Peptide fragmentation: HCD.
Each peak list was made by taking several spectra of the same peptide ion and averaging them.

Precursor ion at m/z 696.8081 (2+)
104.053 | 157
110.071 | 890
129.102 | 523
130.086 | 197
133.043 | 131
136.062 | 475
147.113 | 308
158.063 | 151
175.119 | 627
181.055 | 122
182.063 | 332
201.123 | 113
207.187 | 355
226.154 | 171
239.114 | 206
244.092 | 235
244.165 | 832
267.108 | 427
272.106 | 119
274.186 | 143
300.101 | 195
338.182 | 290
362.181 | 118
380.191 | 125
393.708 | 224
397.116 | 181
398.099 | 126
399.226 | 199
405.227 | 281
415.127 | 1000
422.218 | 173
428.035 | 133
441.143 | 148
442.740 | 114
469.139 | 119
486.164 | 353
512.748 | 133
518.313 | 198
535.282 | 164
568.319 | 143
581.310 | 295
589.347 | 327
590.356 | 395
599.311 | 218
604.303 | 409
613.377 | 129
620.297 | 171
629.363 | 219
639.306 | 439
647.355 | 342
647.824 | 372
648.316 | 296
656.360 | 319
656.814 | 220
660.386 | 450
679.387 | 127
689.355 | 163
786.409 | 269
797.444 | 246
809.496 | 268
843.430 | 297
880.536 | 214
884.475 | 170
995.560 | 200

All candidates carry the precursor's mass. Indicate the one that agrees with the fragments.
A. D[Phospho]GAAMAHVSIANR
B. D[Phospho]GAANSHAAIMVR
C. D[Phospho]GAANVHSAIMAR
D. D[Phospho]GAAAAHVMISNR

B
Series b and y, matched ions: 3 for A, 12 for B, 5 for C and 4 for D.

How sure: confident
Annotation:
110.07	Imm-H
175.12	y1
660.39	y6
647.82	parent-H3PO4++
589.35	y5
648.32	parent-H3PO4++ 13C
405.23	y3
797.44	y7
599.31	y12++
399.23	y7++
518.31	y4
884.48	y8
535.28	y10++
104.05	Imm-M
274.19	y2
442.74	y8++